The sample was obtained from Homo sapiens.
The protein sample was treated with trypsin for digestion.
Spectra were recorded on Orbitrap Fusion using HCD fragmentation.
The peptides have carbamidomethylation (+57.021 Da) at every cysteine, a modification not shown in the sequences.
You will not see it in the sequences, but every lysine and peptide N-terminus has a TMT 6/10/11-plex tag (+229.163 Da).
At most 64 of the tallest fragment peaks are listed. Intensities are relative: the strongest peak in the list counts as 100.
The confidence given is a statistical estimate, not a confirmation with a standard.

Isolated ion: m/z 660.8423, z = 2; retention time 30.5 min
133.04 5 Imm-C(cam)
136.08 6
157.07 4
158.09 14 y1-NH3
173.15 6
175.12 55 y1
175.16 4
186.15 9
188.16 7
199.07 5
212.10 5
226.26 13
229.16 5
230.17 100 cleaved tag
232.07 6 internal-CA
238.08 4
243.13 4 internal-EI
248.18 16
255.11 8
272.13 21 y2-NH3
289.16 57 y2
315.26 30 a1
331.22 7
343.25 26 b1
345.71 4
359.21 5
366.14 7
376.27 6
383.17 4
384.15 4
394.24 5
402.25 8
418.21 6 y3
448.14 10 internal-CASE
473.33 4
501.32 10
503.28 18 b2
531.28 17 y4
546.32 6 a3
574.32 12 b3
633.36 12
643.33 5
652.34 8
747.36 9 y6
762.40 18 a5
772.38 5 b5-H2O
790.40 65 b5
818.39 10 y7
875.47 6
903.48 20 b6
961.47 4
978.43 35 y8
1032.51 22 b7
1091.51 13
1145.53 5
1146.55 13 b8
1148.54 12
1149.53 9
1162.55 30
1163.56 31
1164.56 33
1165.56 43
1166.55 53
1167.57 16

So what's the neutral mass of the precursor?
1319.670 Da, obtained as 2 × (m/z − 1.00728).

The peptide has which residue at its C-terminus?
Arginine (R)

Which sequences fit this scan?
ICASEIENR
Estimated confidence: 0.99
Alternative assignments: -

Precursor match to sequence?
The calculated value is m/z 660.8426, and the resulting error is -0.4 ppm.

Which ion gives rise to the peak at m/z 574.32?
At m/z 574.32 the ion is b3, which denotes the first 3 residues (ICA), charge 1+.

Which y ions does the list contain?
y1, y2, y3, y4, y6, y7 and y8.

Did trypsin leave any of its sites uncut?
No.